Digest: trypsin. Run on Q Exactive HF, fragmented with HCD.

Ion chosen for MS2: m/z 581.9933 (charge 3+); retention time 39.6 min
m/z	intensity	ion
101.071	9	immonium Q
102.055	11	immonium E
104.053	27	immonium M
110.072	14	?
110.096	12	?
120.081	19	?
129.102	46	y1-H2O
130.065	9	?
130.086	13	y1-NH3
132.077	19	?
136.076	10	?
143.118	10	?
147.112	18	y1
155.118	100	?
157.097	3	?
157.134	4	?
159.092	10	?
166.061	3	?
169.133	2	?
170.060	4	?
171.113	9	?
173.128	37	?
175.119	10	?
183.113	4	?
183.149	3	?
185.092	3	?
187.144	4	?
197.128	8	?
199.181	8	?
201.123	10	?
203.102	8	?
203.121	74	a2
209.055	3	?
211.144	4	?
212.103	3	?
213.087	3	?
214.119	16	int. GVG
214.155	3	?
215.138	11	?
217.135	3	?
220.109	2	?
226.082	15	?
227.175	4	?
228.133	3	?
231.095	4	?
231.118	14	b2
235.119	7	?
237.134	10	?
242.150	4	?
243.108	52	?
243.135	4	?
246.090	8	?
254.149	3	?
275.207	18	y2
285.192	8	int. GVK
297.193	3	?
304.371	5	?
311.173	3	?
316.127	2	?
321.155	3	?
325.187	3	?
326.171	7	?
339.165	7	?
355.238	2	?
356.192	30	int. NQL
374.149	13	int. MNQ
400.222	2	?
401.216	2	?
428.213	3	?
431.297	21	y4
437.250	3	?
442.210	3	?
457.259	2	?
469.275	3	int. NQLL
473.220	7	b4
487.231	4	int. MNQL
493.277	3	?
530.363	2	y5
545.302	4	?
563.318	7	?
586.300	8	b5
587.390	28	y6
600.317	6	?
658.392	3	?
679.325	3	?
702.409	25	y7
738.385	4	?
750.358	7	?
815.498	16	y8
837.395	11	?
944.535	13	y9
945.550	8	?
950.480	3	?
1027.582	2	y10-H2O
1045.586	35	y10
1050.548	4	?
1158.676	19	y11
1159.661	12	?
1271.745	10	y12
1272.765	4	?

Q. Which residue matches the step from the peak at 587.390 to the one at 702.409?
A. Gap 115.019: aspartate (D), residue mass 115.027.

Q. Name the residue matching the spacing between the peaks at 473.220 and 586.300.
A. Here the gap is 113.080, a match for leucine or isoleucine (L/I) with its residue mass of 113.084.

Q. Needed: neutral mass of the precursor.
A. The value is 1742.958 Da, the product of (m/z − 1.00728) and 3.

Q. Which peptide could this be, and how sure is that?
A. VMNQLLTEIDGVGVKK
ID confidence: almost certain, 99%

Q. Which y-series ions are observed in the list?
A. y1, y2, y4, y5, y6, y7, y8, y9, y10, y11 and y12.